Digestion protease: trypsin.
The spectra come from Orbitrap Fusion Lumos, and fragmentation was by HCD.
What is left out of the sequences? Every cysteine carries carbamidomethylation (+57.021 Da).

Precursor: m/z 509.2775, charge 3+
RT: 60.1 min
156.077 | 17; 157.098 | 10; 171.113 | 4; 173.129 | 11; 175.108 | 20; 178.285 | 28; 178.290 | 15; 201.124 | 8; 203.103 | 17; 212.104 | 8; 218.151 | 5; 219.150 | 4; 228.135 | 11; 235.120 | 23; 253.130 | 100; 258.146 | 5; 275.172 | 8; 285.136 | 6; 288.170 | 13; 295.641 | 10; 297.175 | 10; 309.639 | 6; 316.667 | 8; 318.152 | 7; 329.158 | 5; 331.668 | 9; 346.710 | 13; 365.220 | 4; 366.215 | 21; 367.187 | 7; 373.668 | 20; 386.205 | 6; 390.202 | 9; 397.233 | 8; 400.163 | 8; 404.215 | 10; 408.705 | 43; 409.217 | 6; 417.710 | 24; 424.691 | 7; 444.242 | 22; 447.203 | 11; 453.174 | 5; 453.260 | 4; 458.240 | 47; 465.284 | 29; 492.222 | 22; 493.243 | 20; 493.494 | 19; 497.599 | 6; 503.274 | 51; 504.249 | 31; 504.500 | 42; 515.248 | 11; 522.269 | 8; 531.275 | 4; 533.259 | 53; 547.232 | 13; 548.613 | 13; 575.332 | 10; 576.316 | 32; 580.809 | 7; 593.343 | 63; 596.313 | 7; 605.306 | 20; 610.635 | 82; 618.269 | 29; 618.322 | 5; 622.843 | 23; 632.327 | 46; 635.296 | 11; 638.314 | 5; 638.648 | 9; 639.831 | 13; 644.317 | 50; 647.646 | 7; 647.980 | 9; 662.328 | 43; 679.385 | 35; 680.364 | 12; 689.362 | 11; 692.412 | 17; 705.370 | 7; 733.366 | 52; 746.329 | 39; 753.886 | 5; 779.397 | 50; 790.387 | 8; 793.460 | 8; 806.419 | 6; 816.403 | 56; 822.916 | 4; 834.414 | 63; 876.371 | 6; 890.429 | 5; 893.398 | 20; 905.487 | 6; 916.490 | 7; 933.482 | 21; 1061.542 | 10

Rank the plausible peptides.
RGDYLGATVQVIPH, 99%

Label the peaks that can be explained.
mz,ion
253.130,y(2)
834.414,b(8)
593.343,y(5)
816.403,b(8)-H2O
733.366,b(7)
503.274,precursor-H2O+++
644.317,b(6)-H2O
458.240,b(9)-H2O++
408.705,b(8)-H2O++
662.328,b(6)
576.316,y(5)-NH3
465.284,y(4)
417.710,b(8)++
235.120,y(2)-H2O
492.222,b(4)
933.482,b(9)
366.215,y(3)
605.306,b(5)
692.412,y(6)
156.077,y(1)
346.710,y(6)++
173.129,int(TV-CO)
228.135,int(VQ)
297.175,y(5)++
1061.542,b(10)
331.668,b(6)++
522.269,b(10)-H2O++
201.124,int(TV)
793.460,y(7)
397.233,y(7)++
580.809,b(11)++
705.370,a(7)
367.187,b(7)++
905.487,a(9)
806.419,a(8)
329.158,b(3)
171.113,int(LG)
531.275,b(10)++

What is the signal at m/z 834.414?
The ion observed at m/z 834.414 is b(8). It represents the first 8 residues (RGDYLGAT), charge 1+.

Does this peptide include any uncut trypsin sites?
Missed sites: 1, after R1.